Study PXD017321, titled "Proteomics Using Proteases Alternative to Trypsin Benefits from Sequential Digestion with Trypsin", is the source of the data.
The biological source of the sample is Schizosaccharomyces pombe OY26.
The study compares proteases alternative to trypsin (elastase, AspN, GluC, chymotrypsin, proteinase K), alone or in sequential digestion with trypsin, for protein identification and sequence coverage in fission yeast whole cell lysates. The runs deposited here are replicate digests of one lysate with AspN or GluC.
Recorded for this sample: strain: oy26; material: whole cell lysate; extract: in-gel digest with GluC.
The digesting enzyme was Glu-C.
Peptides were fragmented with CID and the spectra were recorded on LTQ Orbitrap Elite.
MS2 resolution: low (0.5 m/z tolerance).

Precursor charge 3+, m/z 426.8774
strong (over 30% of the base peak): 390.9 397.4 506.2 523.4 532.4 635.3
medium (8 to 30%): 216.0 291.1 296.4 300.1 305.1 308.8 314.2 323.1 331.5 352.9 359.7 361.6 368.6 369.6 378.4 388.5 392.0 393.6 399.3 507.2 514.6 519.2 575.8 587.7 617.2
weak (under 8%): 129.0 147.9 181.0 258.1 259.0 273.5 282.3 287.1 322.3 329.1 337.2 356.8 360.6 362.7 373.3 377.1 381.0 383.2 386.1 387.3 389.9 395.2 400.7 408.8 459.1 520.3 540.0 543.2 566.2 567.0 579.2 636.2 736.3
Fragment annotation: 147.9 y1 +E; 506.2 y4 +TKE; 635.3 y5 +E; 736.3 y6 +T; 368.6 y6(2+); 532.4 y9(2+) +KQA; 216.0 b2 +SQ; 543.2 b5 +KQA; 323.1 b6(2+) +T; 566.2 b10(2+); 259.0 y2-18; 359.7 y6-18(2+); 523.4 y9-18(2+); 507.2 y4+i; 636.2 y5+i
Interpretation: SQKQATETKEE (confident, 99%)
Modified residues: none; Bond coverage: 5 of 10; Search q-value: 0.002; Protein: Nascent polypeptide-associated complex subunit alpha (egd2, P87147); Residues: 91-101; Measured neutral mass: 1277.610 Da; Order not shown by the fragments: S1-Q2, K3-A5, T8-E10